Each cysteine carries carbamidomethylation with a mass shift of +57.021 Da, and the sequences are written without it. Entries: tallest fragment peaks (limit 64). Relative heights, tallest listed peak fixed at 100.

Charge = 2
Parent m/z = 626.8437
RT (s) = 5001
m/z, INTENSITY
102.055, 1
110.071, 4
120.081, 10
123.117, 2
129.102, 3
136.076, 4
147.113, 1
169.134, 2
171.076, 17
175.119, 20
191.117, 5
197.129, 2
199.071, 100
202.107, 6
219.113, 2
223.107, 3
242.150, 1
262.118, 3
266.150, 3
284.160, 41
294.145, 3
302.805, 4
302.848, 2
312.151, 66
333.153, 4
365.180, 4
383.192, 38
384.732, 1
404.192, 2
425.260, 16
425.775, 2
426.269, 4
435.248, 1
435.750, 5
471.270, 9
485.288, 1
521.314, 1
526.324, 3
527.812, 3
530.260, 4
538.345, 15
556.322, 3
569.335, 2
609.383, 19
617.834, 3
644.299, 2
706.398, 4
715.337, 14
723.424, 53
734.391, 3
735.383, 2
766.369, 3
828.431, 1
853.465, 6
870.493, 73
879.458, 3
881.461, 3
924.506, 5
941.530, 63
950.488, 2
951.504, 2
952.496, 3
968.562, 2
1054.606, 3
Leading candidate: [Delta:H(2)C(2)]-DGLAFNALIHR [fairly confident, 90%]
Precursor mass error: +0.4 ppm | Backbone bonds with an ion: 9 of 10 | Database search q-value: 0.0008
Assignments:
y1	175.12
y3	425.26
y4	538.35
y5	609.38
y6	723.42
y7	870.49
y7²⁺	435.75
y8	941.53
y8²⁺	471.27
y9	1054.61
y9²⁺	527.81
y10²⁺	556.32
b2	199.07
b3	312.15
b4	383.19
b5	530.26
b6	644.30
b7	715.34
b8	828.43
y4-NH3	521.31
y6-NH3	706.40
y7-NH3	853.47
y8-NH3	924.51
b3-H2O	294.15
b4-H2O	365.18
a2	171.08
a3	284.16
prec-H2O²⁺	617.83
AF-CO internal	191.12
AF internal	219.11
GLA internal	242.15
FN internal	262.12
AFN internal	333.15
AFNA internal	404.19
imm. H	110.07
imm. F	120.08

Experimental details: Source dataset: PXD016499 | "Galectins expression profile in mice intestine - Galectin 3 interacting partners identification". Sample origin: Mus musculus. Protease: trypsin. Ions fragmented via HCD.